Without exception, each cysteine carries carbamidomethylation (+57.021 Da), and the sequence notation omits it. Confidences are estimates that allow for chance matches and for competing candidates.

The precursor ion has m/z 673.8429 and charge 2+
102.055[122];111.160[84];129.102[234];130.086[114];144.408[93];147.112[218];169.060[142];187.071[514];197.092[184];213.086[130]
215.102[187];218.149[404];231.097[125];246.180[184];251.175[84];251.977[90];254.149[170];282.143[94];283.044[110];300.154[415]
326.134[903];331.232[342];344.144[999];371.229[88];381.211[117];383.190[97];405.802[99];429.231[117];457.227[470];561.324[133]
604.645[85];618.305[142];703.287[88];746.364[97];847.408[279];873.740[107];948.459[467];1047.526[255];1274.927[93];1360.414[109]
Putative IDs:
* EGIVTTQEQDVK | 99%
Elemental formula: C56H95N15O23
Intensity explained: 40%
Cleavages seen: 8 of 11
Order not shown by the fragments: E1-G2, E8-D10
Peak labels:
102.055[122] [a1];111.160[84] [?];129.102[234] [y1-H2O];130.086[114] [y1-NH3];144.408[93] [?];147.112[218] [y1];169.060[142] [b2-H2O];187.071[514] [b2];197.092[184] [?];213.086[130] [?]
215.102[187] [?];218.149[404] [?];231.097[125] [?];246.180[184] [y2];251.175[84] [?];251.977[90] [?];254.149[170] [?];282.143[94] [b3-H2O];283.044[110] [?];300.154[415] [b3]
326.134[903] [?];331.232[342] [?];344.144[999] [?];371.229[88] [int(GIVT)];381.211[117] [b4-H2O];383.190[97] [?];405.802[99] [?];429.231[117] [?];457.227[470] [?];561.324[133] [?]
604.645[85] [?];618.305[142] [y5];703.287[88] [?];746.364[97] [y6];847.408[279] [y7];873.740[107] [?];948.459[467] [y8];1047.526[255] [y9];1274.927[93] [?];1360.414[109] [?]

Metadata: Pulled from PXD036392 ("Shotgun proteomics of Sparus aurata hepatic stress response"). Source species: Sparus aurata. Recorded for this sample: material: liver; trial: overcrowding; time: 54 days. Proteins were proteolysed with trypsin. For these measurements the instrument was Q Exactive.